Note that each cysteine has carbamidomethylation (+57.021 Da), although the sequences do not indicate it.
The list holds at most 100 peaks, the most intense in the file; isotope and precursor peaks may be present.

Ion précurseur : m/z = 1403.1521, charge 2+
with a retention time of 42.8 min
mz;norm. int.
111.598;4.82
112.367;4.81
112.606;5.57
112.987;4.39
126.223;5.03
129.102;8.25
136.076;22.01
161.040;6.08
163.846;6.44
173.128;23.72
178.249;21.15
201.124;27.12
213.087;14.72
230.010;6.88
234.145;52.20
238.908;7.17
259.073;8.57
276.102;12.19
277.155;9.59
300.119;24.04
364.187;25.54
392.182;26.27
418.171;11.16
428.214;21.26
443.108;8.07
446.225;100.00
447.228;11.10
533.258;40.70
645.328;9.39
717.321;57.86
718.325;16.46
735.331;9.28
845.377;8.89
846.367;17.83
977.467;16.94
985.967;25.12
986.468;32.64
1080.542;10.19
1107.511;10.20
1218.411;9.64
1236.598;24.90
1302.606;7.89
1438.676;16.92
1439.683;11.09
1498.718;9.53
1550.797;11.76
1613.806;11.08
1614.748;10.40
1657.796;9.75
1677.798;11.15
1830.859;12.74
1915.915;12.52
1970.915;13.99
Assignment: TVYLDAGDPTDRYFTNIQW[Oxidation]SPDSK (0.40)
Neutral mass: 2804.290 Da
Fragment annotation: 129.102 -> y1-H2O+, 136.076 -> imm. Y, 173.128 -> a2+, 201.124 -> b2+, 213.087 -> internal DP, 234.145 -> y2+, 277.155 -> internal YL, 300.119 -> internal SPD, 364.187 -> b3+, 392.182 -> internal YLD, 418.171 -> internal QW[Oxidation]S, 428.214 -> y4-H2O+, 446.225 -> y4+, 447.228 -> y4+ 13C, 533.258 -> y5+, 645.328 -> b6-H2O+, 717.321 -> y6-H2O+, 718.325 -> y6-H2O+ 13C, 735.331 -> y6+, 845.377 -> y7-H2O+, 846.367 -> y7-NH3+, 985.967 -> y16++, 986.468 -> y16++ 13C, 1107.511 -> y19++, 1614.748 -> b14+, 1657.796 -> y13+, 1970.915 -> y16+

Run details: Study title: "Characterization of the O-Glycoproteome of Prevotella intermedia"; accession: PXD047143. Organism of origin: Prevotella intermedia ATCC 25611 = DSM 20706. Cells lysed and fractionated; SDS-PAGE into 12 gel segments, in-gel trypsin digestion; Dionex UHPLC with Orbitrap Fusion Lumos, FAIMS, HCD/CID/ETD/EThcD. Experimental condition: strain: ATCC 25611. Proteins were digested with trypsin. Instrument = Orbitrap Fusion Lumos.